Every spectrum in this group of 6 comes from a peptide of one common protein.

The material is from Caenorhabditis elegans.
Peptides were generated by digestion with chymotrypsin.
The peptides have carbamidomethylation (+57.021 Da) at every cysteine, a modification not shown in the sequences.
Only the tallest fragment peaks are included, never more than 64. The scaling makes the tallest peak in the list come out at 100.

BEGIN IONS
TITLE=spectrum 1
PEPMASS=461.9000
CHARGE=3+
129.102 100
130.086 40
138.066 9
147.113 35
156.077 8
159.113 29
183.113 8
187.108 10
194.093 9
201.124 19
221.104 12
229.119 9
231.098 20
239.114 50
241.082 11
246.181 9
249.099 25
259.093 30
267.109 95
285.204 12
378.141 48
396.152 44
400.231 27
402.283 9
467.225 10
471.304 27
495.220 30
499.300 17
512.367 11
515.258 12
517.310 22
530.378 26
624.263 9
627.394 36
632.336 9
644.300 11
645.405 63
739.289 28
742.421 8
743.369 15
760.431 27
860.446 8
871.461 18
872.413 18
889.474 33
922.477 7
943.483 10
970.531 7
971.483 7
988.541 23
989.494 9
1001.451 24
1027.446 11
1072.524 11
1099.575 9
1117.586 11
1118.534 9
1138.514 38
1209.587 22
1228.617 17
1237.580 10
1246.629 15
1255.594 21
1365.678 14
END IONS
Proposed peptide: HEEVEDDRKVK, high
Peaks accounted for: 129.10 y1-18 | 130.09 y1-17 | 147.11 y1 | 201.12 EV-28 internal | 229.12 EV internal | 231.10 EE-28 internal | 239.11 a2 | 241.08 EE-18 internal | 246.18 y2 | 249.10 b2-18 | 259.09 EE internal | 267.11 b2 | 285.20 RK internal | 378.14 b3-18 | 396.15 b3 | 400.23 DRK internal | 467.23 a4 | 495.22 b4 | 499.30 DRKV internal | 512.37 y4-18 | 515.26 DDRK internal | 530.38 y4 | 624.26 b5 | 627.39 y5-18 | 645.41 y5 | 739.29 b6 | 742.42 y6-18 | 760.43 y6 | 871.46 y7-18 | 889.47 y7 | 970.53 y8-18 | 988.54 y8 | 1099.58 y9-18 | 1117.59 y9 | 1138.51 b9 | 1209.59 a10 | 1228.62 y10-18 | 1237.58 b10 | 1246.63 y10

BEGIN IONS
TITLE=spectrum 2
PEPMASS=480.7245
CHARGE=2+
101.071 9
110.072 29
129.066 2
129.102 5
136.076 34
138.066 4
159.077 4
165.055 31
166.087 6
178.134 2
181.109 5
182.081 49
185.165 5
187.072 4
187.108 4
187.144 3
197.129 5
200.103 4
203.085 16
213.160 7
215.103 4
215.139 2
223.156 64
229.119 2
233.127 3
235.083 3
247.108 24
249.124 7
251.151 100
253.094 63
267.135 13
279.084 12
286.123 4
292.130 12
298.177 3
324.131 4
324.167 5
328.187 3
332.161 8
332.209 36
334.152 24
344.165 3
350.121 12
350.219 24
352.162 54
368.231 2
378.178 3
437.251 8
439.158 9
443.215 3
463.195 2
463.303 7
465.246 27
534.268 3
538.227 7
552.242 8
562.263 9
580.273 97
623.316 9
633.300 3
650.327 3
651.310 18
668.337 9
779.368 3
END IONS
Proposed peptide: HDVLDAQY, high
Peaks accounted for: 101.07 imm(Q) | 110.07 imm(H) | 136.08 imm(Y) | 159.08 DA-28 internal | 182.08 y1 | 185.17 VL-28 internal | 187.07 DA internal | 187.11 DV-28 internal | 200.10 AQ internal | 213.16 VL internal | 215.10 DV internal | 229.12 LD internal | 233.13 b4(2+) | 235.08 b2-18 | 253.09 b2 | 292.13 y2-18 | 324.17 a3 | 328.19 DVL internal | 334.15 b3-18 | 352.16 b3 | 437.25 a4 | 443.22 DVLD internal | 465.25 b4 | 562.26 b5-18 | 580.27 b5 | 623.32 a6 | 633.30 b6-18 | 651.31 b6 | 779.37 b7

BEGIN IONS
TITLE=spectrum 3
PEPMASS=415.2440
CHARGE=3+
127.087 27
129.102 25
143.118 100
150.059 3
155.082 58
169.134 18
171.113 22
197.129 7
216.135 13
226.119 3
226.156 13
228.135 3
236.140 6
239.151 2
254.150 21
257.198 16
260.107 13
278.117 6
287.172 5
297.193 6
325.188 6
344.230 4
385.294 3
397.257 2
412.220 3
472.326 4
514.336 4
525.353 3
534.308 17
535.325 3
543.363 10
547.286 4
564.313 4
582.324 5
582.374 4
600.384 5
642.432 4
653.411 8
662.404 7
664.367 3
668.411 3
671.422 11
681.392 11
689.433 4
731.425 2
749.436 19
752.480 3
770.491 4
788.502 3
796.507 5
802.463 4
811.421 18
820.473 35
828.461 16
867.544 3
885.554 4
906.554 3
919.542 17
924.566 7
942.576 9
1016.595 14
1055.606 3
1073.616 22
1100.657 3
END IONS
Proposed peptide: GLGPVASKKKQM, high
Peaks accounted for: 127.09 GP-28 internal | 143.12 a2 | 150.06 y1 | 155.08 GP internal | 169.13 PV-28 internal | 171.11 b2 | 197.13 PV internal | 216.14 SK internal | 228.14 b3 | 254.15 GPV internal | 257.20 KK internal | 260.11 y2-18 | 278.12 y2 | 287.17 ASK internal | 297.19 a4 | 325.19 b4 | 344.23 SKK internal | 385.29 KKK internal | 472.33 SKKK internal | 534.31 y4 | 564.31 b7-18 | 582.32 b7 | 662.40 y5 | 731.43 y6-18 | 749.44 y6 | 802.46 y7-18 | 820.47 y7 | 919.54 y8 | 1016.60 y9 | 1055.61 y10-18 | 1073.62 y10

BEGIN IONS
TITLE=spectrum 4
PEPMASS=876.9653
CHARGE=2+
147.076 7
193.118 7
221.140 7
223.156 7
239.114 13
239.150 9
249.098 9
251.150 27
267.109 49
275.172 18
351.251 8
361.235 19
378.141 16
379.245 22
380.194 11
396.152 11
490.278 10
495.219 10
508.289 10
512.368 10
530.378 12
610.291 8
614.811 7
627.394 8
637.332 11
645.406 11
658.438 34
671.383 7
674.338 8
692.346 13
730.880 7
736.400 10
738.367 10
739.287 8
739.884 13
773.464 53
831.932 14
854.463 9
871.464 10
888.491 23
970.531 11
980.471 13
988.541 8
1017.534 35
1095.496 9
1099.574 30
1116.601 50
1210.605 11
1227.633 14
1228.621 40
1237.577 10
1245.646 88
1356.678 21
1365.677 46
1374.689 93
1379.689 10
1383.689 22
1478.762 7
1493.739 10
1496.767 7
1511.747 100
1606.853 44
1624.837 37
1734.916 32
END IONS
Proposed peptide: KLHEEVEDDRKVKQ, high
Peaks accounted for: 147.08 y1 | 223.16 LH-28 internal | 239.11 HE-28 internal | 249.10 HE-18 internal | 251.15 LH internal | 267.11 HE internal | 275.17 y2 | 351.25 a3 | 361.24 b3-18 | 378.14 HEE-18 internal | 379.25 b3 | 380.19 LHE internal | 396.15 HEE internal | 490.28 b4-18 | 495.22 HEEV internal | 508.29 b4 | 512.37 RKVK internal | 614.81 y10-17(2+) | 637.33 b5 | 658.44 y5 | 730.88 b12-18(2+) | 736.40 b6 | 739.88 b12(2+) | 773.46 y6 | 871.46 y7-17 | 888.49 y7 | 980.47 b8 | 1017.53 y8 | 1095.50 b9 | 1099.57 y9-17 | 1116.60 y9 | 1227.63 y10-18 | 1228.62 y10-17 | 1245.65 y10 | 1356.68 y11-18 | 1374.69 y11 | 1379.69 b11 | 1478.76 b12 | 1493.74 y12-18 | 1511.75 y12 | 1606.85 b13 | 1624.84 y13

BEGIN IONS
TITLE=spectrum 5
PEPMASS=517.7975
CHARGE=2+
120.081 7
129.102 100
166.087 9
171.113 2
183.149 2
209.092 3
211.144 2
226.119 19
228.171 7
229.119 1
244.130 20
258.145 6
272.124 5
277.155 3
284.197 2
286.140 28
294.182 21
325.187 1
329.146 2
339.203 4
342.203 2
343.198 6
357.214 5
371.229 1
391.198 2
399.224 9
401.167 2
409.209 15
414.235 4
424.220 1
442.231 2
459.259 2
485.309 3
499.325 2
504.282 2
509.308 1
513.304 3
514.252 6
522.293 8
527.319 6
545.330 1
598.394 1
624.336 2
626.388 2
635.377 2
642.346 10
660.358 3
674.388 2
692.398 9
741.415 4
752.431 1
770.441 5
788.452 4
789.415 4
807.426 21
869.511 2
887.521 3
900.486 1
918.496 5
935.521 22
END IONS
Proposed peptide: VKDGLLDKF, high
Peaks accounted for: 120.08 imm(F) | 166.09 y1 | 211.14 b2-17 | 228.17 b2 | 277.16 y2-17 | 284.20 GLL internal | 286.14 DGL internal | 294.18 y2 | 325.19 b3-18 | 342.20 LLD internal | 343.20 b3 | 357.21 LDK internal | 391.20 y3-18 | 399.22 DGLL internal | 409.21 y3 | 414.24 KDGL internal | 459.26 y8-18(2+) | 485.31 a5 | 504.28 y4-18 | 513.30 b5 | 522.29 y4 | 598.39 a6 | 626.39 b6 | 635.38 y5 | 674.39 y6-18 | 692.40 y6 | 741.42 b7 | 789.42 y7-18 | 807.43 y7 | 869.51 b8 | 918.50 y8-17 | 935.52 y8

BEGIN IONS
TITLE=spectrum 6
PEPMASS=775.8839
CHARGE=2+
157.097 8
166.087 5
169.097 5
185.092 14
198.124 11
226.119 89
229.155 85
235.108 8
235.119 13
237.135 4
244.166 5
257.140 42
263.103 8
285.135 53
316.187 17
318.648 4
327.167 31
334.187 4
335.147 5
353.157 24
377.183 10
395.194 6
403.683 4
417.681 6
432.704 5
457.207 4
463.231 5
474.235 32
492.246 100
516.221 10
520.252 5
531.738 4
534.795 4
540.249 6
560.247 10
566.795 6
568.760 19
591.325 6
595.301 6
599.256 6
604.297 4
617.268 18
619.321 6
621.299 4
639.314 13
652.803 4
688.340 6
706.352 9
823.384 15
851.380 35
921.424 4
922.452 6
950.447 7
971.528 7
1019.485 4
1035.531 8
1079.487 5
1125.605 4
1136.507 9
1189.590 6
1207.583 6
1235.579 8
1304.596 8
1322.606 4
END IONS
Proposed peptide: TNHYTPHVEGVSPL, high
Peaks accounted for: 229.16 y2 | 316.19 y3 | 334.19 PHV internal | 335.15 b3-18 | 353.16 b3 | 417.68 b7-17(2+) | 463.23 PHVE internal | 516.22 b4 | 520.25 PHVEG internal | 531.74 b9-17(2+) | 540.25 b9(2+) | 560.25 b10-17(2+) | 568.76 b10(2+) | 599.26 b5-18 | 617.27 b5 | 619.32 PHVEGV internal | 652.80 b12-18(2+) | 823.38 a7 | 851.38 b7 | 922.45 a8 | 950.45 b8 | 1079.49 b9 | 1136.51 b10 | 1207.58 a11 | 1235.58 b11 | 1304.60 b12-18 | 1322.61 b12

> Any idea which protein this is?
Putative H/ACA ribonucleoprotein complex subunit 4 (dkc-1, O17919).

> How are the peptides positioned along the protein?
TNHYTPHVEGVSPL (54-67), KLHEEVEDDRKVKQ (146-159), HEEVEDDRKVK (148-158), HDVLDAQY (252-259), GLGPVASKKKQM (369-380), VKDGLLDKF (381-389).

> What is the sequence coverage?
They cover 57 of 445 residues (13%).